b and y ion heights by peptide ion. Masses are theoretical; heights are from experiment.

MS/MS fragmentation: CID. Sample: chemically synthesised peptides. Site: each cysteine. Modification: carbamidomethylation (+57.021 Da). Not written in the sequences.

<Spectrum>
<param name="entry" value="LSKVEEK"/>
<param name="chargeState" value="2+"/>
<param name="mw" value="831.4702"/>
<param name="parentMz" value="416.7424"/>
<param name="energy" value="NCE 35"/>
<mz_values>147.113 201.123 214.647 276.155 279.168 316.684 329.218 343.690 360.200 405.198 428.287 504.266 557.329 632.361 686.372 719.393</mz_values>
<intensity_values>17 23 1 79 1 36 10 3 53 20 12 56 100 77 33 58</intensity_values>
<label>"y1" "b2" "b4++" "y2" "b5++" "y5++" "b3" "b6++" "y6++" "y3" "b4" "y4" "b5" "y5" "b6" "y6"</label>
</Spectrum>

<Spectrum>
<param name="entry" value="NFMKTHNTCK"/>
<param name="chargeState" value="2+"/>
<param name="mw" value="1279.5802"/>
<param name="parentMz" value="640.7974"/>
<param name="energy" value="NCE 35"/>
<mz_values>262.119 307.143 311.655 330.150 380.184 380.674 393.159 408.191 437.205 444.721 510.242 521.254 522.234 567.745 583.776 622.302 659.293 759.361 760.341 873.404 888.436 974.451 1019.476 1134.482 1166.545</mz_values>
<intensity_values>11 3 3 3 3 3 12 7 3 4 31 10 17 20 29 100 21 9 38 13 23 6 24 39 1</intensity_values>
<label>"b2" "y2" "b5++" "y5++" "b6++" "y6++" "b3" "y3" "b7++" "y7++" "y8++" "b4" "y4" "b9++" "y9++" "b5" "y5" "b6" "y6" "b7" "y7" "b8" "y8" "b9" "y9"</label>
</Spectrum>

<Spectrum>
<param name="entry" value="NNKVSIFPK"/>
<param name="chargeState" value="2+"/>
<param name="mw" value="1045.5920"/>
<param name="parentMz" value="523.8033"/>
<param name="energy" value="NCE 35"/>
<mz_values>147.113 228.632 229.093 244.166 272.148 296.179 357.188 391.234 402.224 409.760 450.751 456.257 466.782 504.318 543.289 591.350 656.373 690.419 803.441 818.513 900.494 932.556</mz_values>
<intensity_values>1 1 13 38 1 1 8 25 1 15 2 21 28 6 2 62 9 100 32 38 2 1</intensity_values>
<label>"y1" "b4++" "b2" "y2" "b5++" "y5++" "b3" "y3" "b7++" "y7++" "b8++" "b4" "y8++" "y4" "b5" "y5" "b6" "y6" "b7" "y7" "b8" "y8"</label>
</Spectrum>

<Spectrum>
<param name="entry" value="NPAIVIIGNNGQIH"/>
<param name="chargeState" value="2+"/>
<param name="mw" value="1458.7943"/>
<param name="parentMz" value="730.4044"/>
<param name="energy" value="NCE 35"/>
<mz_values>212.103 269.161 283.140 370.178 396.224 397.219 426.720 454.241 483.262 495.293 568.284 589.338 608.377 624.857 673.383 682.327 721.461 739.348 778.482 852.432 892.525 965.516 1006.568 1063.589 1064.585 1177.669 1191.648 1248.706 1304.732</mz_values>
<intensity_values>2 5 13 1 25 10 1 15 1 41 14 1 72 1 9 45 62 100 32 63 9 50 12 8 54 10 5 1 6</intensity_values>
<label>"b2" "y2" "b3" "y7++" "b4" "y3" "y8++" "y4" "y9++" "b5" "y5" "y11++" "b6" "y12++" "y13++" "y6" "b7" "y7" "b8" "y8" "b9" "y9" "b10" "b11" "y10" "y11" "b12" "y12" "b13"</label>
</Spectrum>

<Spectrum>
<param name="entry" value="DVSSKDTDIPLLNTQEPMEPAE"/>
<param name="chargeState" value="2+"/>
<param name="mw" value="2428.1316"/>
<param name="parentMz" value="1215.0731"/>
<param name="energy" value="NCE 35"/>
<mz_values>389.167 445.193 517.262 576.233 586.296 632.289 673.286 733.336 750.383 802.329 814.412 848.363 927.460 930.387 961.447 992.980 1020.993 1031.435 1057.502 1058.500 1064.509 1106.028 1108.025 1141.547 1145.478 1157.560 1171.584 1258.562 1284.668 1371.646 1398.711 1468.699 1499.759 1581.783 1627.817 1696.810 1756.860 1797.858 1853.913 1912.884 1984.953</mz_values>
<intensity_values>1 2 1 1 1 2 23 3 1 6 1 9 1 3 79 1 1 9 6 2 2 1 6 7 19 7 12 7 25 1 9 100 3 6 6 1 18 1 1 1 2</intensity_values>
<label>"b4" "y4" "b5" "y5" "b11++" "b6" "y6" "b7" "b14++" "y7" "b15++" "b8" "b17++" "y8" "b9" "b18++" "y18++" "y9" "b19++" "b10" "y19++" "b20++" "y20++" "b21++" "y10" "y21++" "b11" "y11" "b12" "y12" "b13" "y13" "b14" "y14" "b15" "y15" "b16" "y16" "b17" "y17" "b18"</label>
</Spectrum>

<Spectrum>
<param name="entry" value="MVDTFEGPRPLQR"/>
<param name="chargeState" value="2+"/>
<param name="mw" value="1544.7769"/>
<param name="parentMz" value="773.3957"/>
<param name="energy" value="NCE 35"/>
<mz_values>231.116 303.178 346.143 383.738 412.248 416.262 447.191 513.314 517.242 550.304 594.259 600.828 622.311 658.341 669.415 686.340 707.875 723.302 780.323 823.490 877.376 952.532 1033.477 1099.601 1130.530 1200.648 1243.614 1315.675 1371.673 1414.744</mz_values>
<intensity_values>1 3 3 1 37 1 1 21 1 3 1 100 1 4 1 1 3 4 1 8 1 1 9 1 1 1 4 1 11 1</intensity_values>
<label>"b2" "y2" "b3" "y6++" "y7++" "y3" "b4" "y4" "b9++" "y9++" "b5" "y10++" "b11++" "y11++" "y5" "b12++" "y12++" "b6" "b7" "y7" "b8" "y8" "b9" "y9" "b10" "y10" "b11" "y11" "b12" "y12"</label>
</Spectrum>

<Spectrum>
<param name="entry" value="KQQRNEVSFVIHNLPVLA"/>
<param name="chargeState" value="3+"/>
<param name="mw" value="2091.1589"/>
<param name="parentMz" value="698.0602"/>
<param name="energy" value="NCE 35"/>
<mz_values>203.139 257.161 271.164 302.207 328.185 382.227 385.219 392.707 399.260 442.241 488.303 512.344 541.320 559.291 605.353 608.825 626.387 654.887 655.363 665.367 733.897 763.446 776.430 784.406 790.918 847.460 854.481 876.530 883.474 895.987 918.510 945.521 970.506 975.599 982.539 1002.063 1117.575 1122.667 1209.699 1216.643 1308.767 1329.727 1437.810 1693.913</mz_values>
<intensity_values>2 1 1 1 1 1 1 1 11 2 1 1 1 3 1 4 2 3 2 4 3 1 1 1 4 100 1 2 1 2 1 76 1 1 6 7 1 1 1 1 1 1 1 1</intensity_values>
<label>"y2" "b2" "b4++" "y3" "b5++" "y7++" "b3" "b6++" "y4" "b7++" "y9++" "y5" "b4" "b9++" "y11++" "b10++" "y6" "y12++" "b5" "b11++" "b12++" "y7" "y14++" "b6" "b13++" "b14++" "y15++" "y8" "b7" "b15++" "y16++" "b16++" "b8" "y9" "y17++" "b17++" "b9" "y10" "y11" "b10" "y12" "b11" "y13" "b14"</label>
</Spectrum>

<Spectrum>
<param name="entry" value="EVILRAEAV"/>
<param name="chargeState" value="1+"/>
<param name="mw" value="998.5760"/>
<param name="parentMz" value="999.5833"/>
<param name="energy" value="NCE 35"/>
<mz_values>342.202 455.286 545.304 611.388 658.388 682.425 771.472 811.467 870.541 882.504</mz_values>
<intensity_values>3 2 4 35 7 15 7 100 63 53</intensity_values>
<label>"b3" "b4" "y5" "b5" "y6" "b6" "y7" "b7" "y8" "b8"</label>
</Spectrum>

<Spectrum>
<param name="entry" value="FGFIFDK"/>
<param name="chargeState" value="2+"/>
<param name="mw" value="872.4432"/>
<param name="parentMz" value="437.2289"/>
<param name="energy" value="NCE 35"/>
<mz_values>147.113 205.097 262.140 335.184 352.166 409.208 465.250 522.292 612.318 669.361 726.382 727.345</mz_values>
<intensity_values>4 40 8 13 38 48 11 59 4 100 63 39</intensity_values>
<label>"y1" "b2" "y2" "y5++" "b3" "y3" "b4" "y4" "b5" "y5" "y6" "b6"</label>
</Spectrum>

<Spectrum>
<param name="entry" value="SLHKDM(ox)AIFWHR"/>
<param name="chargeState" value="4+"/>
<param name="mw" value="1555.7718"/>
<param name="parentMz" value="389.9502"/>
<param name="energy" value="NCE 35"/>
<mz_values>156.097 156.593 175.119 201.123 243.451 249.632 253.475 267.130 277.154 291.156 304.825 312.178 323.166 326.166 338.182 364.508 364.673 379.708 400.192 407.206 415.227 415.874 452.893 456.734 461.561 466.277 488.745 490.587 498.257 530.268 546.258 581.304 610.306 623.308 645.326 758.410 829.447 912.461 976.482 1059.529</mz_values>
<intensity_values>1 1 4 5 1 2 1 1 1 1 1 9 5 1 1 1 1 3 2 4 1 4 100 3 2 1 2 2 7 4 1 1 1 1 8 1 1 1 1 1</intensity_values>
<label>"b4+++" "y2++" "y1" "b2" "b6+++" "y3++" "y5+++" "b7+++" "y6+++" "b5++" "b8+++" "y2" "y4++" "y7+++" "b3" "y8+++" "b6++" "y5++" "b7++" "y9+++" "y6++" "b10+++" "y10+++" "b8++" "b11+++" "b4" "y7++" "y11+++" "y3" "b9++" "y8++" "b5" "y9++" "b10++" "y4" "y5" "y6" "b8" "y7" "b9"</label>
</Spectrum>

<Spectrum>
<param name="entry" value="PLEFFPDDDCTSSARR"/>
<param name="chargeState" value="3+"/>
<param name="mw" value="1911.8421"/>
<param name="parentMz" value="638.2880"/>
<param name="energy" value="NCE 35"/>
<mz_values>211.144 245.148 331.220 339.188 340.187 402.257 419.203 476.717 487.255 489.289 534.230 576.321 591.744 634.324 640.270 677.369 713.804 731.376 787.339 837.400 846.403 851.860 869.872 908.402 952.427 961.430 1067.453 1076.457 1279.533 1511.599</mz_values>
<intensity_values>5 1 1 1 8 1 10 8 6 1 14 1 2 1 1 1 27 1 50 1 2 100 1 21 1 1 1 1 1 1</intensity_values>
<label>"b2" "y4++" "y2" "y6++" "b3" "y3" "y7++" "y8++" "b4" "y4" "y9++" "y5" "y10++" "b5" "y11++" "y6" "y12++" "b6" "y13++" "y7" "b7" "y14++" "b15++" "y15++" "y8" "b8" "y9" "b9" "y11" "b13"</label>
</Spectrum>

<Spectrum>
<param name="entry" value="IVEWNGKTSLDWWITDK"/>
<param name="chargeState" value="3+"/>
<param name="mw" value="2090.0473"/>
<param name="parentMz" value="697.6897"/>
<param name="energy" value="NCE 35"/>
<mz_values>213.160 262.140 331.679 342.202 363.187 414.224 424.719 464.748 476.271 482.232 508.264 528.282 564.806 582.290 622.320 632.814 642.325 662.351 715.359 725.372 782.394 808.399 827.441 848.430 875.433 915.465 928.489 939.955 963.457 972.978 989.489 1015.521 1076.541 1128.605 1163.573 1243.632 1264.621 1429.711</mz_values>
<intensity_values>5 1 1 3 4 1 1 1 5 1 1 1 1 1 7 1 2 8 3 5 8 3 3 6 22 3 1 100 8 2 8 1 2 1 1 1 1 1</intensity_values>
<label>"b2" "y2" "y5++" "b3" "y3" "b7++" "y6++" "b8++" "y4" "y7++" "b9++" "b4" "b10++" "y9++" "b11++" "y10++" "b5" "y5" "b12++" "y12++" "y13++" "b13++" "b7" "y6" "y14++" "b15++" "b8" "y15++" "y7" "b16++" "y16++" "b9" "y8" "b10" "y9" "b11" "y10" "b12"</label>
</Spectrum>

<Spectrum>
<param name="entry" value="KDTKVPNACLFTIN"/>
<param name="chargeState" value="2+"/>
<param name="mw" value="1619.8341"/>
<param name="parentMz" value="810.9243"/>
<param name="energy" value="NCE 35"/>
<mz_values>244.129 246.145 345.177 347.193 392.222 473.272 494.261 507.755 564.298 572.340 607.345 637.832 638.840 669.393 688.356 744.898 746.877 767.376 783.436 838.413 854.473 952.456 1014.504 1049.508 1127.588 1148.577 1274.656 1276.672 1375.704 1377.719 1488.788 1492.746</mz_values>
<intensity_values>6 2 4 3 1 18 5 1 4 100 4 14 2 6 41 95 8 7 11 2 17 1 11 100 21 12 23 3 6 16 1 7</intensity_values>
<label>"b2" "y2" "b3" "y3" "b7++" "b4" "y4" "b9++" "b10++" "b5" "y5" "b11++" "y11++" "b6" "b12++" "b13++" "y13++" "y6" "b7" "y7" "b8" "y8" "b9" "y9" "b10" "y10" "b11" "y11" "b12" "y12" "b13" "y13"</label>
</Spectrum>

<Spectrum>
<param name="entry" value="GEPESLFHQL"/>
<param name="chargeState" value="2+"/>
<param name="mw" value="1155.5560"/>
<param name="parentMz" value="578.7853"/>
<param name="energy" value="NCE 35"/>
<mz_values>187.071 260.160 284.124 329.190 372.706 397.219 413.167 437.227 449.209 485.753 500.199 513.238 544.288 550.275 613.283 657.372 744.404 760.351 873.446 897.410 970.499 1025.469 1099.542</mz_values>
<intensity_values>1 1 1 1 1 3 1 1 1 100 1 1 5 1 4 2 3 4 1 1 5 1 1</intensity_values>
<label>"b2" "y2" "b3" "y5++" "y6++" "y3" "b4" "y7++" "b8++" "y8++" "b5" "b9++" "y4" "y9++" "b6" "y5" "y6" "b7" "y7" "b8" "y8" "b9" "y9"</label>
</Spectrum>